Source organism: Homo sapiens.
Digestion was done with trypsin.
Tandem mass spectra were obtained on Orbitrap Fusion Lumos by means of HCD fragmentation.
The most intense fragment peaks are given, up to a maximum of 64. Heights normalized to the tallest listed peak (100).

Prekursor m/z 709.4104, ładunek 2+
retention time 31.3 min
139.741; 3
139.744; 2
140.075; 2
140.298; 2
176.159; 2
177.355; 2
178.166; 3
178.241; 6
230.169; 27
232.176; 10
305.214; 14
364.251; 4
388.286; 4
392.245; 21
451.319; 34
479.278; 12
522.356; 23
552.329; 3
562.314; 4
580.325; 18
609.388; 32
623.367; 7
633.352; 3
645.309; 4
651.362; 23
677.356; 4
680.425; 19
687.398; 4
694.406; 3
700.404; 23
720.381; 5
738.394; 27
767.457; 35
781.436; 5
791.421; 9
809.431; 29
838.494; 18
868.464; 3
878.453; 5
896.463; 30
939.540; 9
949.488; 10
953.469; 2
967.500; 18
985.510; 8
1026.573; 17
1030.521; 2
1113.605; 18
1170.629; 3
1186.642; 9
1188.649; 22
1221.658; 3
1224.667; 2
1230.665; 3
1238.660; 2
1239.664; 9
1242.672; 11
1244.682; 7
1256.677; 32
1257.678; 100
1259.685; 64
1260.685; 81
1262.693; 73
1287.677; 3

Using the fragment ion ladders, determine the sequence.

Given a precursor m/z of 709.4104 and a charge of 2+, the neutral mass equals 1416.806 Da.

We read the y series from the C-terminus, starting from water plus a proton (19.018):
y1 451.319: +432.301 = K(+304.21)
y2 522.356: +71.037 = A
y3 609.388: +87.032 = S
y4 680.425: +71.037 = A
y5 767.457: +87.032 = S
y6 838.494: +71.037 = A
y7 939.540: +101.046 = T
y8 1026.573: +87.033 = S
From the final y ion to the full peptide (MH+): 391.24 = S with the terminal +304.21

The b series goes from the N-terminus, and its starting value is a proton (1.007):
b1 392.245: +391.238 = S with the terminal +304.21
b2 479.278: +87.033 = S
b3 580.325: +101.047 = T
b4 651.362: +71.037 = A
b5 738.394: +87.032 = S
b6 809.431: +71.037 = A
b7 896.463: +87.032 = S
b8 967.500: +71.037 = A
How far from the last b ion to MH+ minus water? 432.30 = K(+304.21)

The matching peptide is [TMTpro]-SSTASASAK[TMTpro]; 1416.807 Da is its calculated mass.

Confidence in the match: high
Peak annotations:
305.214: intact tag
364.251: a1
392.245: b1
451.319: y1
479.278: b2
522.356: y2
552.329: a3
562.314: b3-H2O
580.325: b3
609.388: y3
623.367: a4
633.352: b4-H2O
651.362: b4
680.425: y4
700.404: parent-H2O(2+)
720.381: b5-H2O
738.394: b5
767.457: y5
781.436: a6
791.421: b6-H2O
809.431: b6
838.494: y6
868.464: a7
878.453: b7-H2O
896.463: b7
939.540: y7
949.488: b8-H2O
967.500: b8
1026.573: y8